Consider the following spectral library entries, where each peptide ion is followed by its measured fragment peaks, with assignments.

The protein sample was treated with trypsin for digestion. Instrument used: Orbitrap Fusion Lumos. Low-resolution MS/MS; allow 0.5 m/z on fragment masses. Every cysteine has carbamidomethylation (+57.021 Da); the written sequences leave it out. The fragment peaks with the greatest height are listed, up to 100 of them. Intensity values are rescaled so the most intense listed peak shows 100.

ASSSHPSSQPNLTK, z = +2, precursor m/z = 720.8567
572.3 100 "y5"; 442.2 76 "a5"; 110.1 68 "Imm-H"; 470.1 64 "b5"; 869.3 59 "b9"; 971.5 53 "y9"
248.2 52 "y2"; 212.2 46; 424.1 45; 851.3 34 "b9-H2O"; 452.2 33 "b5-H2O"; 147.1 27 "y1"
164.1 25; 874.4 23 "y8"; 400.2 20; 408.2 19; 136.1 19; 129.1 18 "y1-H2O"
325.2 18; 706.8 16; 711.7 16 "parent-H2O^2"; 555.3 16 "y5-NH3 or y10^2"; 741.3 15 "b8"; 758.4 14
537.2 14; 235.2 14; 953.4 14 "y9-H2O"; 434.3 14; 841.2 14; 315.1 13 "b4-H2O"
426.2 13; 382.3 13; 225.1 13; 611.3 13; 320.1 12; 228.2 12 "b3-H2O"
230.2 12 "y2-H2O"; 361.2 12 "y3"; 523.1 12; 130.1 12; 538.2 11; 251.1 11
540.7 11 "b11^2"; 593.0 10; 696.3 9; 381.2 9; 184.1 9; 475.3 8 "y4"
500.3 8; 787.3 8 "y7"; 179.3 8; 297.2 8; 954.5 7; 825.8 7
215.2 7; 647.6 7; 213.1 7; 207.2 7; 294.1 6; 823.2 6
288.5 6; 648.2 6; 682.1 6; 724.4 6; 167.0 5; 594.0 5
131.1 5; 159.0 5 "b2"; 798.2 5; 197.2 5; 1367.6 5; 790.2 5
856.5 5 "y8-H2O"; 231.1 5; 857.4 5; 210.3 5; 209.0 4; 185.1 4
233.1 4; 927.2 4; 921.3 4; 183.0 4; 186.9 3; 922.3 3
139.0 3; 938.3 3; 157.1 3; 1176.1 3; 243.1 3; 1193.3 2
200.2 2; 239.2 2; 208.1 2; 151.9 2; 198.4 2; 983.7 2
175.0 2; 223.0 2; 232.0 2; 138.2 2
Match confidence: very high

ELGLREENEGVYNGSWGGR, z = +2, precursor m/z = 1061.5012
175.2 100 "y1"; 159.1 94 "Imm-W"; 619.2 91 "y6"; 896.2 85 "y8"; 617.2 63; 716.2 63
215.1 62 "a2"; 475.1 55 "y4"; 827.3 54 "b7"; 136.2 49 "Imm-Y"; 310.2 44; 225.3 43
300.1 41 "b3"; 458.3 40; 732.7 39; 569.4 38 "b5"; 616.3 38; 562.1 36 "y5"
243.2 36 "b2"; 130.1 35; 157.1 35 "y1-H2O"; 158.1 34; 441.2 32; 241.2 31
289.1 30 "y3"; 733.4 30 "y7"; 115.1 29; 395.2 28 "b4-H2O"; 844.3 28; 681.3 28 "b6-NH3"
272.0 27 "a3 or y3-NH3"; 698.3 26 "b6"; 1052.4 24; 282.1 23 "b3-H2O"; 367.2 23; 226.0 22
422.1 22; 172.2 22; 112.0 22; 861.2 21; 799.4 21 "a7"; 541.3 21 "a5"
412.3 21; 244.1 20; 1619.6 20; 385.1 20 "a4"; 810.3 19 "b7-NH3"; 415.1 19
171.1 19; 798.2 18; 1226.4 18 "b11"; 535.5 18; 440.3 18; 639.2 17
670.4 17 "a6"; 602.3 17 "y6-NH3"; 838.3 16; 524.2 16; 318.2 15; 232.1 15 "y2"
511.4 15; 879.3 15 "y8-NH3"; 658.3 15; 940.5 15 "y17^2"; 922.8 14; 941.3 14
1053.3 14; 680.2 13 "b6-H2O"; 682.3 13 "b6-NH3 13C"; 804.2 13; 552.0 12; 613.0 12
178.2 12; 187.1 12; 143.2 12; 855.2 12 "y15^2"; 201.2 12; 996.8 12
907.4 11; 768.5 11; 1629.7 11 "b15-H2O"; 783.9 10; 247.2 10; 227.3 9
236.1 8; 113.0 8; 1361.6 8 "a12"; 1692.6 7 "y15-NH3"; 207.1 6; 1392.5 6
221.0 6; 228.2 5; 1181.6 5 "y11"; 242.3 5; 1862.7 5; 1044.3 5
239.1 5; 1180.7 5; 981.6 5; 210.2 5
Match confidence: very high

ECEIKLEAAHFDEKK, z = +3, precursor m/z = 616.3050
129.1 100 "y1-H2O"; 147.1 61 "y1"; 607.9 55; 130.2 47; 110.1 47 "Imm-H"; 402.3 43 "y6^2"
404.2 38 "y3"; 610.6 35 "parent-H2O^3"; 658.6 30 "y11^2"; 875.4 27; 275.2 25 "y2"; 401.1 22 "b3-H2O"
594.6 22 "y10^2"; 240.2 20; 788.5 20; 272.1 18 "b2-H2O"; 357.1 18; 419.2 16 "b3"
503.4 16; 666.3 16 "y5"; 102.1 15 "a1"; 713.8 15; 851.5 15; 244.2 15
442.4 15; 290.1 14 "b2"; 675.4 14; 778.3 13; 254.1 13; 785.4 13 "y6-H2O"
197.2 13; 242.2 12; 787.1 12 "b13^2"; 529.1 12; 715.2 12 "y12^2"; 173.2 11
514.3 11; 182.2 11; 386.2 11 "y3-H2O"; 502.5 11; 777.4 11; 804.3 11
604.5 11; 667.2 11; 418.2 11; 573.5 10; 392.2 10; 341.1 10
547.4 10; 213.2 10; 347.4 10; 582.7 10; 874.4 10 "y7"; 200.2 9
339.1 9; 598.3 9; 154.1 9; 657.4 9; 155.1 9; 486.3 8
513.3 8; 328.1 8; 779.9 8; 172.1 8; 520.0 8; 229.2 7
226.1 7; 243.2 7; 183.1 7; 199.1 7; 185.1 7; 131.1 7
722.5 6 "b12^2"; 713.1 6; 241.2 6; 120.1 6 "Imm-F"; 227.1 6; 181.0 5
215.2 5; 244.9 5; 212.2 4; 228.0 4; 962.4 4; 201.1 4
884.3 4; 111.0 4; 209.1 4; 225.2 4; 929.5 4; 846.4 4
876.3 3; 136.0 3; 890.6 3; 1104.6 3; 1004.4 3; 946.6 3
187.1 3; 1033.4 2; 171.1 2; 148.1 2
Match confidence: very high

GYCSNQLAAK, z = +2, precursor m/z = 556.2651
193.1 100 "a2"; 891.4 57 "y8"; 731.4 56 "y7"; 136.1 45 "Imm-Y"; 133.0 41; 289.2 22 "y3"
218.3 19 "y2"; 402.4 19 "y4"; 129.2 17 "y1-H2O"; 644.3 16 "y6"; 446.3 13 "y8^2"; 221.2 13 "b2"
538.3 13; 147.1 13 "y1"; 443.2 11; 220.1 10; 674.1 10; 514.2 9
290.2 9; 356.2 8; 238.1 8; 324.2 8; 379.1 8; 864.3 8
437.3 7; 530.3 7 "y5"; 381.1 7 "b3"; 455.3 7; 157.0 6; 130.1 6
782.4 5; 490.2 5; 874.4 5; 243.2 5; 575.2 5; 547.2 5
116.1 4; 873.4 4 "y8-H2O"; 200.2 4 "y2-H2O"; 248.0 4; 652.3 4; 383.1 4
201.2 4; 468.8 4; 391.2 4; 603.3 4; 610.3 4; 244.2 4
521.2 4; 202.1 3; 297.1 3; 618.1 3; 210.0 3; 249.2 3
892.4 3 "y8 13C"; 185.2 3; 230.1 3; 214.1 3; 651.2 3; 714.2 3
745.1 3; 181.2 3; 657.3 2; 175.0 2; 783.3 2; 211.2 2
219.0 2; 228.0 2; 101.1 2; 723.9 2; 148.1 2; 159.0 2
807.4 2; 143.1 2; 225.1 2; 173.1 2; 203.2 2; 226.3 2
110.0 2; 840.2 2; 145.1 2; 187.0 2; 167.1 2; 790.8 1
120.1 1; 242.2 1; 185.9 1; 245.9 1; 197.2 1; 217.0 1
245.2 1; 115.1 1; 875.3 1; 868.4 1; 161.0 1; 156.1 1
246.5 1; 240.0 1; 808.6 1; 155.2 1
Match confidence: very high